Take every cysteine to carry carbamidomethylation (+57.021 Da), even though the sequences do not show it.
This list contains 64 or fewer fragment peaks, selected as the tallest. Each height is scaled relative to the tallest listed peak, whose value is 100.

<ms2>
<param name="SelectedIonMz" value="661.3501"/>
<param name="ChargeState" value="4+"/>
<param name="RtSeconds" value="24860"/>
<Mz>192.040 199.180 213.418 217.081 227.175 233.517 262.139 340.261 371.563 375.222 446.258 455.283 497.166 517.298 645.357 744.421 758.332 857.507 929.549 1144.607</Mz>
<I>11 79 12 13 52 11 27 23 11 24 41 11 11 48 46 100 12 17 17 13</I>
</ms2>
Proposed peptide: ILLLDEATSALDNESEAIVQAALDK
Certainty: 0.90
Elemental formula: C114H192N28O43
Calculated monoisotopic mass: 2641.3698 Da
Share of listed intensity explained: 86%
Bonds covered: 10 of 24
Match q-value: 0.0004
Protein match: Uncharacterized protein (TRIADDRAFT_54423, B3RRZ8)
Residues: 518-542
Neutral mass: 2641.371 Da
Order not fixed by the main ion series: L4-E14, S15-A17, D24-K25
What each peak is: 199.180 = a2, 217.081 = int(ES), 227.175 = b2, 262.139 = y2, 340.261 = b3, 375.222 = y3, 446.258 = y4, 455.283 = int(LLLD), 517.298 = y5, 645.357 = y6, 744.421 = y7, 857.507 = y8, 1144.607 = y11

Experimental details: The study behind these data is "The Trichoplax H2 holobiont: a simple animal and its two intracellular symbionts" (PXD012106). The sample material stems from Trichoplax sp. H2. Experimental condition: material: whole animals. Digestion: trypsin. MS instrument: Q Exactive | fragmentation: HCD.